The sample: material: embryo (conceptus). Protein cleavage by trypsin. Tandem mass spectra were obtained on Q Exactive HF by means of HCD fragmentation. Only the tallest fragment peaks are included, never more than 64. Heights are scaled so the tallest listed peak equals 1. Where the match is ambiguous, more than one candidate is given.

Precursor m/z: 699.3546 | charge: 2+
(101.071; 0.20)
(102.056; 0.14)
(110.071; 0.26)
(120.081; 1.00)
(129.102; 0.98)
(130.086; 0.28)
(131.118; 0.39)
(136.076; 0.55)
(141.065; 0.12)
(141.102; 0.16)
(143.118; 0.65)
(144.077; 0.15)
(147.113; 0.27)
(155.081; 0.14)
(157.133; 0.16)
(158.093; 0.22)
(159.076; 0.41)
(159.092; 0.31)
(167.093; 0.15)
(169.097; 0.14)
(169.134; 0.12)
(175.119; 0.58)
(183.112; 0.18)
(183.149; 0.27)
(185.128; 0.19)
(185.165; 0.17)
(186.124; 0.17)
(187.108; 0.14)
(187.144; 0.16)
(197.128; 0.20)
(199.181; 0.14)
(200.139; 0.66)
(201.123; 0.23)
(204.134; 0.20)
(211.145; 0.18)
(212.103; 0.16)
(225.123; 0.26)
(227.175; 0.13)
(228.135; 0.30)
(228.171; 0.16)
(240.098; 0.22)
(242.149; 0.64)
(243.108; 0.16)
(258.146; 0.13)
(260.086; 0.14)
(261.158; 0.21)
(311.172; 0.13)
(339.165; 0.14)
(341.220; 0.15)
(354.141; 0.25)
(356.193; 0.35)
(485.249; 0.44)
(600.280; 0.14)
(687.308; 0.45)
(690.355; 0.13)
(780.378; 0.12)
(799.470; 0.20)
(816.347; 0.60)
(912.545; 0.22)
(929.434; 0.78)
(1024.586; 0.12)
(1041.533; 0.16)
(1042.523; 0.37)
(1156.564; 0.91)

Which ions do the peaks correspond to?
* 101.071 = imm(Q)
* 102.056 = imm(E)
* 120.081 = imm(F)
* 136.076 = imm(Y)
* 158.093 = y1-NH3
* 175.119 = y1
* 199.181 = internal LL-CO
* 200.139 = internal NL-CO
* 225.123 = b2-NH3
* 227.175 = internal LL
* 228.135 = internal NL
* 242.149 = b2
* 243.108 = internal QN
* 339.165 = b3-NH3
* 341.220 = internal NLL
* 356.193 = b3
* 485.249 = y3
* 600.280 = y4
* 687.308 = y5
* 690.355 = p-H2O²⁺
* 816.347 = y6
* 929.434 = y7
* 1042.523 = y8
* 1156.564 = y9

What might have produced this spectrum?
{"LQNLLESDYFR": "99%"}

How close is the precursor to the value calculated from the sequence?
A theoretical m/z of 699.3566 puts the error at -2.9 ppm.

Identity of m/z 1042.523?
It is y8 at m/z 1042.523: the last 8 residues (LLESDYFR), charge 1+.

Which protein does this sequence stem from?
ERO1-like protein alpha (ERO1A, A0A9L0SI63), residues 65 to 75.